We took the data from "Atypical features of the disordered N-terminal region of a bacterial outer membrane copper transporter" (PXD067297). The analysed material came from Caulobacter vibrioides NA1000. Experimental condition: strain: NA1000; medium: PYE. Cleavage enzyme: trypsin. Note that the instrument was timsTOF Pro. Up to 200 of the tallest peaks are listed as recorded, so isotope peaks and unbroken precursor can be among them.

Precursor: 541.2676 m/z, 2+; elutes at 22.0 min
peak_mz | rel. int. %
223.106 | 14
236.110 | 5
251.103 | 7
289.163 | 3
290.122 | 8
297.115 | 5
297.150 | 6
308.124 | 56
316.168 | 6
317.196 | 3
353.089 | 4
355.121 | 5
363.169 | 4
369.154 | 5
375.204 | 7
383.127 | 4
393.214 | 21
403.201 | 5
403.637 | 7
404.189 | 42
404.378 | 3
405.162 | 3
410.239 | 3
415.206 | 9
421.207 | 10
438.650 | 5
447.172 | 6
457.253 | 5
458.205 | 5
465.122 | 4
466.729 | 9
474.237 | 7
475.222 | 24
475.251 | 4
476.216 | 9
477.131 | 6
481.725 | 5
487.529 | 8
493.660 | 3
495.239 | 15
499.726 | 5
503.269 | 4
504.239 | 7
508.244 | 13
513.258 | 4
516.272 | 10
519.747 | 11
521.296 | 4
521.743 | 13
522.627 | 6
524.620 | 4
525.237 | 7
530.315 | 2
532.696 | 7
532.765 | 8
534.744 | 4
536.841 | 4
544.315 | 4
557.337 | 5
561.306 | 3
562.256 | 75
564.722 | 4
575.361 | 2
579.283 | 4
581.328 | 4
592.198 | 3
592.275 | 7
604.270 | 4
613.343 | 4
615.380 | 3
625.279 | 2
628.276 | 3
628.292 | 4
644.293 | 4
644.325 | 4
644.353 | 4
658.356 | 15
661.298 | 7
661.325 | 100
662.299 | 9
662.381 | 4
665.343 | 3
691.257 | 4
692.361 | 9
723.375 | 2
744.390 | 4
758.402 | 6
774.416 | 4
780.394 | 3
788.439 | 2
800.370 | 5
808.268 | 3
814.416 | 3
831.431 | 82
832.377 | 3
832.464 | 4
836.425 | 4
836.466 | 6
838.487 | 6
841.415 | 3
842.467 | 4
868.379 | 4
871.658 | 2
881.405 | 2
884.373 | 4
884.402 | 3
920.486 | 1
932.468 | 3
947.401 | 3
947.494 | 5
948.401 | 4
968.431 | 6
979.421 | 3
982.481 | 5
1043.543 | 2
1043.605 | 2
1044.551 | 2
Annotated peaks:
m/z 661.325: y7
m/z 831.431: y9
m/z 562.256: y6
m/z 308.124: b3
m/z 404.189: y4
m/z 475.222: y5
m/z 393.214: a4
m/z 223.106: a2
m/z 421.207: b4
m/z 251.103: b2
m/z 458.205: y5-NH3
m/z 403.201: b4-H2O
m/z 644.293: y7-NH3
m/z 774.416: y8
m/z 832.377: b9-H2O
m/z 289.163: y3
m/z 814.416: y9-NH3
Match: SYGIVSAN(deam)GGR (confidence 0.98)
Calculated monoisotopic mass: 1080.5200 Da
Matched intensity: 48%
Cleavages seen: 7 of 10
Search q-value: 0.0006